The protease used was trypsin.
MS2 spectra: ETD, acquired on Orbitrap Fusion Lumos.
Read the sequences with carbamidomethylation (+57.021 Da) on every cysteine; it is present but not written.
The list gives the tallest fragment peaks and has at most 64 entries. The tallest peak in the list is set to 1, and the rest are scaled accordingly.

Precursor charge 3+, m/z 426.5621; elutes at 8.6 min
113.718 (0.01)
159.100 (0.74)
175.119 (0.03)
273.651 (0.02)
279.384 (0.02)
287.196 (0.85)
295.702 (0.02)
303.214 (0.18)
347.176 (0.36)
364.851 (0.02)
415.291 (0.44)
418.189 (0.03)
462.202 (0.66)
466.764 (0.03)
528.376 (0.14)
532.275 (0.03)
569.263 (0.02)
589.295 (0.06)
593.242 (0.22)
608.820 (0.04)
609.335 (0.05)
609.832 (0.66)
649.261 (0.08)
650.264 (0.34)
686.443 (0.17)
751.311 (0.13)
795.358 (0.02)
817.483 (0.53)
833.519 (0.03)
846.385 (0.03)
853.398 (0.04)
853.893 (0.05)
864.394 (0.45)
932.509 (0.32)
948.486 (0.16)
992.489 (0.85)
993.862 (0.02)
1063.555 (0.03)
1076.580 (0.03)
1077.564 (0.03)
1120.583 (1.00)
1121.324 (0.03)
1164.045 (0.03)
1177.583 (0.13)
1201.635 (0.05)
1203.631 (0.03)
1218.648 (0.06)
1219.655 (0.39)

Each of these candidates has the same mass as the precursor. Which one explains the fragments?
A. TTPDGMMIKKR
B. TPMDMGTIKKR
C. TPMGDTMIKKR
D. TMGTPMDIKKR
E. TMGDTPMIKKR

Result: B, TPMDMGTIKKR. Totals of matched c and z ions: 8 for A, 18 for B, 13 for C, 8 for D and 8 for E.

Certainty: 99%
Identified fragments:
c10	1120.58
c9	992.49
z2	287.20
z1	159.10
c4	462.20
z7	817.48
c8	864.39
z3	415.29
c3	347.18
c6	650.26
z8	932.51
c5	593.24
y2	303.21
z6	686.44
z4	528.38
c7	751.31
c6-H	649.26
y1	175.12
z9(2+)	532.28
z9	1063.56
z8(2+)	466.76